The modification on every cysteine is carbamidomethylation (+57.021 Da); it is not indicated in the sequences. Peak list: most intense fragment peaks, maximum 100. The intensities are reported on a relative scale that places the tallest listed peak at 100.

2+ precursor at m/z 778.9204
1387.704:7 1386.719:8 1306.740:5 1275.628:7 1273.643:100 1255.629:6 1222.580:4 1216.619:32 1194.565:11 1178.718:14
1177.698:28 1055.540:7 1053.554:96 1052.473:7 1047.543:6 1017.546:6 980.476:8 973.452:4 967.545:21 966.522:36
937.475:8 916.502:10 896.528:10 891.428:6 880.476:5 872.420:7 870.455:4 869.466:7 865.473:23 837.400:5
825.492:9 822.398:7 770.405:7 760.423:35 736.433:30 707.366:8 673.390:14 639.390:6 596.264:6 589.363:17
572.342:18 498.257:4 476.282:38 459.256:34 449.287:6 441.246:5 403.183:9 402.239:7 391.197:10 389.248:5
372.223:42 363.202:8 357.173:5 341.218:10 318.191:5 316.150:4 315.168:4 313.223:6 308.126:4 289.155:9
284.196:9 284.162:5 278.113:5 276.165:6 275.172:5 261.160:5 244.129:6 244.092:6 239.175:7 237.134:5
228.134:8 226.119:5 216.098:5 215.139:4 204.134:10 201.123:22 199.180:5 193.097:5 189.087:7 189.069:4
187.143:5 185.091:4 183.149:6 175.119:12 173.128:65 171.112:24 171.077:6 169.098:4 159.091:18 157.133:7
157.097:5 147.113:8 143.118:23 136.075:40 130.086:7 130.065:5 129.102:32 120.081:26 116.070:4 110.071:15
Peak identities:
ion	m/z
imm F	120.081
imm Y	136.075
a2+	143.118
int. ST-H2O	171.077
b2+	171.112
int. LS-CO	173.128
y1+	175.119
int. LT-CO	187.143
int. ST	189.087
int. LS	201.123
int. LT	215.139
int. FL	261.160
y2+	276.165
b3+	284.196
int. GYS	308.126
a4+	313.223
b4+	341.218
y3-NH3+	372.223
y3+	389.248
y4-NH3+	459.256
y4+	476.282
y5-NH3+	572.342
y5+	589.363
y6+	736.433
parent-NH3++	770.405
y7+	865.473
y8+	966.522
y9+	1053.554
y10+	1216.619
y11-H2O+	1255.629
y11+	1273.643
y12+	1386.719
Interpretation: GLIGYSTEFLSLTR (prob. 99%)
Precursor error: +1.1 ppm | Organism: Bacillus atrophaeus | Neutral mass: 1555.826 Da

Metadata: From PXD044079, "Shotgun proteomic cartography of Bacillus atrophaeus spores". The sample analysed here came from Bacillus atrophaeus ATCC 9372. Recorded for this sample: strain: ATCC 9372; material: spores; extract: SDS-PAGE single band, trypsin digest. The proteins underwent trypsin digestion. Spectrometer: Q Exactive HF.